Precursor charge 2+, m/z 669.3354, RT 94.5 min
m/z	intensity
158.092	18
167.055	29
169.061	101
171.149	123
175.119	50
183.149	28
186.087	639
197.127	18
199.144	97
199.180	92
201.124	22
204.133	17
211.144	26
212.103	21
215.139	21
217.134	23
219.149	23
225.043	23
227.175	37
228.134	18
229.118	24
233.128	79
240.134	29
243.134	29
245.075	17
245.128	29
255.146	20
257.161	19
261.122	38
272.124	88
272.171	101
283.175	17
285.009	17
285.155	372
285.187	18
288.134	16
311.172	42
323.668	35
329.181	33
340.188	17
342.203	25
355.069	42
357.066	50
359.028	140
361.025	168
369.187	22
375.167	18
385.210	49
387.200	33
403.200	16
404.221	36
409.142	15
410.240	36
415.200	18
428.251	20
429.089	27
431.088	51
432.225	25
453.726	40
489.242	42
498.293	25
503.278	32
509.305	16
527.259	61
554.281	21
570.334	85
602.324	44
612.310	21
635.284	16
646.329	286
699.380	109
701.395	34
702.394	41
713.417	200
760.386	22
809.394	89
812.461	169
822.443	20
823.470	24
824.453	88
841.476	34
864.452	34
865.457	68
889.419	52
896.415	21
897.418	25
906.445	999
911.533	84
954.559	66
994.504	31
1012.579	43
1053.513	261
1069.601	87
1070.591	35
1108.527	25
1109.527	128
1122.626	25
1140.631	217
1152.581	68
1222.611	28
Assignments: 175.119 y1 +R; 272.171 y2 +P; 646.329 y5 +PYN; 323.668 y5(2+); 809.394 y6 +Y; 906.445 y7 +P; 453.726 y7(2+); 1053.513 y8 +F; 527.259 y8(2+); 1152.581 y9 +V; 186.087 b2 +GQ; 285.155 b3 +V; 432.225 b4 +F; 255.146 y2-NH3; 369.187 y3-NH3; 889.419 y7-NH3; 169.061 b2-NH3; 415.200 b4-NH3; 158.092 a2; 257.161 a3; 212.103 internal NP; 217.134 internal FP-CO; 228.134 internal QV; 233.128 internal PY-CO; 245.128 internal FP; 261.122 internal PY; 375.167 internal PYN; 635.284 internal PYPYN
Top hit: GQVFPYPYNPR
Confidence: 99%
Molecular formula: C64H88N16O16
Calculated mass: 1336.6564 Da
Mass error: -0.1 ppm
Cleavages seen: 7 of 10
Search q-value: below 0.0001
Protein match: Type-4 uracil-DNA glycosylase (dplF, O67598)
Protein's organism: Aquifex aeolicus
Neutral mass: 1336.656 Da
Stretches of unproven order: G1-Q2, P7-N9
Likely also present: VVAGTVLEGQIPR (2+), giving 199.144 b2; 428.251 b5; 570.334 y5; 699.380 y6; 812.461 y7; 911.533 y8; 1012.579 y9; 1069.601 y10; 1140.631 y11

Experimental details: Sample source (organism): Aquifex aeolicus. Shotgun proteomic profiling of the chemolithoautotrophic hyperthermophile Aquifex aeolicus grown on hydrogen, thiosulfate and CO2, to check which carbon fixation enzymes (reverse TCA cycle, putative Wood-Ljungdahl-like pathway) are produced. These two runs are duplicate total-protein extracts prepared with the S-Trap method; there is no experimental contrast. Recorded for this sample: strain: VF5; material: cells; medium: SME mineral medium with thiosulfate under H2/CO2; time: late exponential phase; extract: total protein extract (5% SDS), S-Trap digestion. The digest was prepared with trypsin. MS/MS on Q Exactive, fragmentation by HCD.